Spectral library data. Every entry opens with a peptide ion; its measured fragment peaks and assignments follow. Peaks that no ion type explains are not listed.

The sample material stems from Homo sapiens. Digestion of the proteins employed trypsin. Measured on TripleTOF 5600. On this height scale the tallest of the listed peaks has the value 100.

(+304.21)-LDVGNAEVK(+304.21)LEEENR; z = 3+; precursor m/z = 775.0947
533.313 -- 100 b2
789.369 -- 30 y6
175.122 -- 30 y1
953.509 -- 30 y14 2+
289.158 -- 25 y2
272.131 -- 24 y2-NH3
803.459 -- 20 b5
632.397 -- 18 b3
418.200 -- 13 y3
895.990 -- 12 y13 2+
1449.756 -- 6 y9
Probability: 0.99

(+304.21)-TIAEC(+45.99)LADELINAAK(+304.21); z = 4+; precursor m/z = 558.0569
451.317 -- 100 y1
522.354 -- 83 y2
719.422 -- 70 b4
590.376 -- 53 b3
707.437 -- 53 y4
519.344 -- 52 b2
406.260 -- 50 b1
868.419 -- 45 b5
245.078 -- 35 int. DE
593.390 -- 24 y3
501.333 -- 24 b2-H2O
358.161 -- 18 int. DEL
102.055 -- 15 Imm-E
201.087 -- 14 int. AE
820.525 -- 14 y5
235.095 -- 13 int. C(+45.99)L-CO
429.198 -- 13 int. LADE
186.089 -- 12 int. NA
243.135 -- 12 int. EL
305.213 -- 11 tag ion
228.135 -- 10 int. IN
158.094 -- 10 int. NA-CO
491.350 -- 9 a2
263.088 -- 9 int. C(+45.99)L
300.156 -- 9 int. LAD
981.500 -- 8 b6
1052.545 -- 7 b7
279.045 -- 6 int. EC(+45.99)
1167.573 -- 5 b8
Probability: 0.99

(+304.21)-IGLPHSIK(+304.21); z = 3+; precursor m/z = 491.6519
475.317 -- 100 b2
588.398 -- 94 b3
451.316 -- 80 y1
418.298 -- 49 b1
1472.941 -- 41 parent
305.214 -- 35 tag ion
110.073 -- 35 Imm-H
235.121 -- 33 int. PH
651.430 -- 30 y3
207.125 -- 27 int. PH-CO
560.407 -- 21 a3
564.401 -- 19 y2
822.516 -- 13 b5
390.302 -- 12 a1
446.275 -- 9 b6-H2O 2+
434.266 -- 9 y5-H2O 2+
455.279 -- 8 b6 2+
885.555 -- 7 y5
225.098 -- 7 int. HS
788.502 -- 7 y4
633.421 -- 7 y3-H2O
685.460 -- 6 b4
385.751 -- 6 y4-H2O 2+
Probability: 0.99

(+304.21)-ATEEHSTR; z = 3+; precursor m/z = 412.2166
110.072 -- 100 Imm-H
363.201 -- 68 y3
376.246 -- 62 b1
500.257 -- 47 y4
175.121 -- 42 y1
459.279 -- 39 b2-H2O
102.055 -- 24 Imm-E
735.377 -- 21 b4
629.296 -- 20 y5
477.296 -- 16 b2
606.343 -- 16 b3
305.211 -- 15 tag ion
276.170 -- 12 y2
758.346 -- 11 y6
348.261 -- 9 a1
345.193 -- 7 y3-H2O
578.354 -- 6 a3
612.277 -- 6 y5-NH3
611.301 -- 5 y5-H2O
Probability: 0.99